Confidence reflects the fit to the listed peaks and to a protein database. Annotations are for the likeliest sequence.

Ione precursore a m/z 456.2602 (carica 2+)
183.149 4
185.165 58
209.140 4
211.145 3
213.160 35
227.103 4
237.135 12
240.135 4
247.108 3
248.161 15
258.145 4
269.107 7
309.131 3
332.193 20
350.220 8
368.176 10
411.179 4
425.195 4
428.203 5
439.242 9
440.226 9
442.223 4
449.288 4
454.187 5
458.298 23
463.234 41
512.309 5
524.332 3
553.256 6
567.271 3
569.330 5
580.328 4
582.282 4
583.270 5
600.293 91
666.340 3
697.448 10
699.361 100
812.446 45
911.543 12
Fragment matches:
332.19 y3 +GQK
463.23 y4 +M
600.29 y5 +H
699.36 y6 +V
812.45 y7 +L
213.16 b2 +VL
449.29 b4 +VH
580.33 b5 +M
258.15 y2-17
583.27 y5-17
185.17 a2
209.14 VH-28 internal
237.14 VH internal
269.11 HM internal
350.22 LVH internal
368.18 VHM internal
425.20 VHMG internal
454.19 HMGQ internal
Interpretation: VLVHMGQK (confidence 99%)
Elemental formula: C40H70N12O10S
Mass error: -0.0 ppm
Share of listed intensity explained: 77%
Cleavages seen: 5 of 7
Source protein: Ribosome assembly protein SQT1 (SQT1, P35184)
Location: 133-140
Organism: Saccharomyces cerevisiae
Neutral mass: 910.506 Da
Residues whose order the peaks leave open: G6-K8

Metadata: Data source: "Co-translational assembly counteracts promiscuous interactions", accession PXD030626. The sample analysed here came from Saccharomyces cerevisiae. Recorded for this sample: material: affinity pull-down eluate. Cleavage enzyme: trypsin. Source instrument: Orbitrap Fusion Lumos. Charge deconvolution was applied to those fragments whose charge was readable.